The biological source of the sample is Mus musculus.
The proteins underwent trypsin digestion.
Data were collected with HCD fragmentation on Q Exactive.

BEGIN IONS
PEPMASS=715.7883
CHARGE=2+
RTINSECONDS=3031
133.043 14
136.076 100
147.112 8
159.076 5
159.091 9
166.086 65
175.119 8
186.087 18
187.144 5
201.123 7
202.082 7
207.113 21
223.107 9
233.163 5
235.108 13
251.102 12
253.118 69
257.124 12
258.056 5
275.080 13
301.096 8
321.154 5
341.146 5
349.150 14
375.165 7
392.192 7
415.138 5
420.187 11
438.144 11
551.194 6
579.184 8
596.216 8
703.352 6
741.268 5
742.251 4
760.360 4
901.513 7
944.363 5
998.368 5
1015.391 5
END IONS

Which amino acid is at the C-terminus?
F = phenylalanine.

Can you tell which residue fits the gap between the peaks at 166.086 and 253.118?
The gap is 87.032, which matches serine (S), residue mass 87.032.

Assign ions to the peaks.
y1 = 166.086; y2 = 253.118; b2 = 159.076; b5 = 596.216; b8 = 944.363; b9 = 1015.391; y2-H2O = 235.108; b3-H2O = 301.096; b4-H2O = 415.138; b5-NH3 = 579.184; b6-H2O = 741.268; b6-NH3 = 742.251; b9-NH3 = 998.368; AN internal = 186.087; YS-CO internal = 223.107; YS internal = 251.102; ANA internal = 257.124; C[Carbamidomethyl]N internal = 275.080; YAN internal = 349.150; YANA internal = 420.187; C[Carbamidomethyl]NY internal = 438.144; imm C(cam) = 133.043; imm Y = 136.076

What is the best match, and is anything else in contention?
GTC[Carbamidomethyl]NYYANAYSF - secure, 99%

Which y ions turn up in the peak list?
y1 and y2.

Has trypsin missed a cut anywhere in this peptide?
No missed cleavages.

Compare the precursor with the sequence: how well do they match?
Against the calculated m/z of 715.7877, the error is +0.8 ppm.

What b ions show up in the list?
b2, b5, b8 and b9.